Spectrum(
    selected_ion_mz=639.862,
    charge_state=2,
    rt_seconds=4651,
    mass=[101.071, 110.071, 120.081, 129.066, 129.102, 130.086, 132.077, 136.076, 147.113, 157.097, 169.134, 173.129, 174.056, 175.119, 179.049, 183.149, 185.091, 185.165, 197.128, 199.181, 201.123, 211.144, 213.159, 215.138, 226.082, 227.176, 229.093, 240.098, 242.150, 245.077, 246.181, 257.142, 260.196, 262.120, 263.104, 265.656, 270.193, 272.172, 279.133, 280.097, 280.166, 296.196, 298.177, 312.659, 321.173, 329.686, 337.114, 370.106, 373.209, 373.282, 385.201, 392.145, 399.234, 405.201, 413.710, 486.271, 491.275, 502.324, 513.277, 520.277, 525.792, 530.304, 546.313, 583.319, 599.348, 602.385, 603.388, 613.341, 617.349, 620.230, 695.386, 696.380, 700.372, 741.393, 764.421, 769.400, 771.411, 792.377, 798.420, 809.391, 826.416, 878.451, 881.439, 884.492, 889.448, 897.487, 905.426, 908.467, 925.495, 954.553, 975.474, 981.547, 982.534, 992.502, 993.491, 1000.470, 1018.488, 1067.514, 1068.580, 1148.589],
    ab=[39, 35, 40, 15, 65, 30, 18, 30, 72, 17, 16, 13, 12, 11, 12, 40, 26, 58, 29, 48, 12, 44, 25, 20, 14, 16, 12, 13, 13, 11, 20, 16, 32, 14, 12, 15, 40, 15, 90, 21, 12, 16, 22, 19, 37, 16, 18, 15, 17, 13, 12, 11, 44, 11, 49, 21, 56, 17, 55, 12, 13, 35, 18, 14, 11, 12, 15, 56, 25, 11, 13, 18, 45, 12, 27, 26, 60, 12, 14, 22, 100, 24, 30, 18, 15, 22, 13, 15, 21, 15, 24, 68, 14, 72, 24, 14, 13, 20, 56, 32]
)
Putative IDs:
* LPSPLASPNLNR - very strong
Modified residues: none
Calculated monoisotopic mass: 1277.7092 Da
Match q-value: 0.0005
Neutral mass: 1277.709 Da
Order not fixed by the main ion series: P8-N11
Matched peaks:
m/z 175.119: y1+
m/z 183.149: a2+
m/z 211.144: b2+
m/z 280.166: b3-H2O+
m/z 298.177: b3+
m/z 491.275: y9++
m/z 525.792: y10-H2O++
m/z 583.319: y11++
m/z 613.341: y5+
m/z 700.372: y6+
m/z 771.411: y7+
m/z 884.492: y8+
m/z 981.547: y9+
m/z 1068.580: y10+

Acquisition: The proteins underwent trypsin digestion. Precursors were fragmented using HCD.